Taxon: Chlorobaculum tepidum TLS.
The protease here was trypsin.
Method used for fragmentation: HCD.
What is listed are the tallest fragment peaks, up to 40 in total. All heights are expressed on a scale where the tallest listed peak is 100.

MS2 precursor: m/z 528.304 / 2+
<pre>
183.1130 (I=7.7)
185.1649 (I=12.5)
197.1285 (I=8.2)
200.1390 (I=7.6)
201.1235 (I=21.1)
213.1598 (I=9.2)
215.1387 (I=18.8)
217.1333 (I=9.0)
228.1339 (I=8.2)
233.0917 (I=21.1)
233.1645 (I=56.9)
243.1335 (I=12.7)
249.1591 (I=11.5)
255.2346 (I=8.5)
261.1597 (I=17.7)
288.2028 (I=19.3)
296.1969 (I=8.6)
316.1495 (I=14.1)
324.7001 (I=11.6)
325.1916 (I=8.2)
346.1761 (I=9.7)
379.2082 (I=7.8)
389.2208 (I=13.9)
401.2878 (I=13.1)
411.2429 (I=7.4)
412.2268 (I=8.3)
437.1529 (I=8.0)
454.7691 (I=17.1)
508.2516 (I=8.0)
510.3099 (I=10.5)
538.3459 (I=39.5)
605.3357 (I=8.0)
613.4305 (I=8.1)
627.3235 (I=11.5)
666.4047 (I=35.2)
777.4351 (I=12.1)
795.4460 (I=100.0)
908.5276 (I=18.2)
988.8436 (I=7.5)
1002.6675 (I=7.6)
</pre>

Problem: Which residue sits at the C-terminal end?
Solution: R, that is, arginine.

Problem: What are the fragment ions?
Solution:
288.2028 y2
401.2878 y3
538.3459 y4
666.4047 y5
795.4460 y6
908.5276 y7
454.7691 y7++
261.1597 b2
325.1916 y5-NH3++
777.4351 y6-H2O
389.2208 y6-H2O++
233.1645 a2
215.1387 internal LE-CO
243.1335 internal LE
379.2082 internal QHI
508.2516 internal LEQH

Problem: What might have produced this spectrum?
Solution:
#1 FLEQHILR (almost certain, 99%)

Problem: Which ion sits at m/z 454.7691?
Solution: The peak at m/z 454.7691 is y7++: the last 7 residues (LEQHILR), charge 2+.